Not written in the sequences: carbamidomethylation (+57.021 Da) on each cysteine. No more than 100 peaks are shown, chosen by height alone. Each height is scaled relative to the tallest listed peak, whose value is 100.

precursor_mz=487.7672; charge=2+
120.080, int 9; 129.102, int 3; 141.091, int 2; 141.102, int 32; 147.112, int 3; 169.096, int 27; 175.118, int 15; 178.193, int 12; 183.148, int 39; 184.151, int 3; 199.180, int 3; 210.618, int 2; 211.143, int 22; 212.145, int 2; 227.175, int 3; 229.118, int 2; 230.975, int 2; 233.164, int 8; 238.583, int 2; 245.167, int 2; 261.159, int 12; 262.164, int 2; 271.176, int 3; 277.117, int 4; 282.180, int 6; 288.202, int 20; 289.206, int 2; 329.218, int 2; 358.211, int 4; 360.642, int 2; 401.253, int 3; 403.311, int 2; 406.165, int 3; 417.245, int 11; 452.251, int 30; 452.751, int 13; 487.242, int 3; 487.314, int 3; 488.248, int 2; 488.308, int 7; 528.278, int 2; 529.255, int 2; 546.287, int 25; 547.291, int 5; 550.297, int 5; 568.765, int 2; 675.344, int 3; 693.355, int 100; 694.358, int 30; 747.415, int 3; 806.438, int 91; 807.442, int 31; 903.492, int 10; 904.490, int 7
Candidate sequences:
* APLFEELR 0.99
Modifications: none
Monoisotopic mass: 973.5233 Da
Share of listed intensity explained: 89%
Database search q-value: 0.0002
Protein: Ragulator complex protein LAMTOR3 (LAMTOR3, Q9UHA4)
Protein's organism: Homo sapiens
Precursor neutral mass: 973.520 Da
Ions assigned:
| m/z | ion |
|---|---|
| 693.355 | y5 |
| 806.438 | y6 |
| 183.148 | int. PL-CO |
| 141.102 | a2 |
| 807.442 | y6 isotope |
| 694.358 | y5 isotope |
| 452.251 | y7++ |
| 169.096 | b2 |
| 546.287 | y4 |
| 211.143 | int. PL |
| 288.202 | y2 |
| 175.118 | y1 |
| 452.751 | y7++ isotope |
| 261.159 | int. LF |
| 417.245 | y3 |
| 903.492 | y7 |
| 120.080 | imm F |
| 233.164 | int. LF-CO |
| 904.490 | y7 isotope |
| 282.180 | b3 |
| 547.291 | y4 isotope |
| 277.117 | int. FE |
| 358.211 | int. PLF |
| 271.176 | y2-NH3 |
| 675.344 | y5-H2O |
| 184.151 | int. PL-CO isotope |
| 528.278 | y4-H2O |
| 289.206 | y2 isotope |
| 262.164 | int. LF isotope |
| 212.145 | int. PL isotope |

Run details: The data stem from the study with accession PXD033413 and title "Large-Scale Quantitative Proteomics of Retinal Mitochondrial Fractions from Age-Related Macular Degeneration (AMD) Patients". Sample species: Homo sapiens. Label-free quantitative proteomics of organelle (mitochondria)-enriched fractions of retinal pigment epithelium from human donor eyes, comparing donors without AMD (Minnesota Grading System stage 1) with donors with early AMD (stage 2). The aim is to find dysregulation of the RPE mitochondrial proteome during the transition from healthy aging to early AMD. Cleavage enzyme: trypsin. These spectra were measured on Orbitrap Fusion Lumos.